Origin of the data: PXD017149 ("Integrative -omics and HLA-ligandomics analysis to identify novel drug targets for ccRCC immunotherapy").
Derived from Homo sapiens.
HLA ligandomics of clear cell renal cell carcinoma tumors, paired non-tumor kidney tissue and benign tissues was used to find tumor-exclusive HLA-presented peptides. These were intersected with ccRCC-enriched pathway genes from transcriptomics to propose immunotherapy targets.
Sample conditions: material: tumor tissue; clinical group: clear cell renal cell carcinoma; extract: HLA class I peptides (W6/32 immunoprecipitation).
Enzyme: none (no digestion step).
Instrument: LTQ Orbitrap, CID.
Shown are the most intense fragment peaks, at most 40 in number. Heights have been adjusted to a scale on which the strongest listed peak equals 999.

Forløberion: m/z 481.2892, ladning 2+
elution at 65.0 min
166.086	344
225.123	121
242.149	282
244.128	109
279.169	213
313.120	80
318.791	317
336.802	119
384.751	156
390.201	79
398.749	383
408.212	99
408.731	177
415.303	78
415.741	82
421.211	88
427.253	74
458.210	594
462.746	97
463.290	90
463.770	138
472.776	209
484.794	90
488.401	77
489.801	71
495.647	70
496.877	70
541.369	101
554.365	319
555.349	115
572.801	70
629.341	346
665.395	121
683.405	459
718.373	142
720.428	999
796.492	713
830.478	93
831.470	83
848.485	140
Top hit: IQKAIELF
Match probability: 0.98
PTMs: none | Chemical formula: C46H76N10O12 | Share of listed intensity explained: 59% | Bonds covered: 5 of 7 | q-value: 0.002 | From protein: Glycylpeptide N-tetradecanoyltransferase 1 (NMT1, P30419) | Taxon: Homo sapiens | Measured neutral mass: 960.564 Da
Identified fragments: y1+ = 166.086, b2-NH3+ = 225.123, b2+ = 242.149, y2+ = 279.169, y3-H2O+ = 390.201, b7++ = 398.749, y3+ = 408.212, y7-H2O++ = 415.741, int. AIEL = 427.253, precursor-NH3++ = 472.776, b5+ = 554.365, b6-H2O+ = 665.395, b6+ = 683.405, y6+ = 720.428, b7+ = 796.492, y7-H2O+ = 830.478, y7+ = 848.485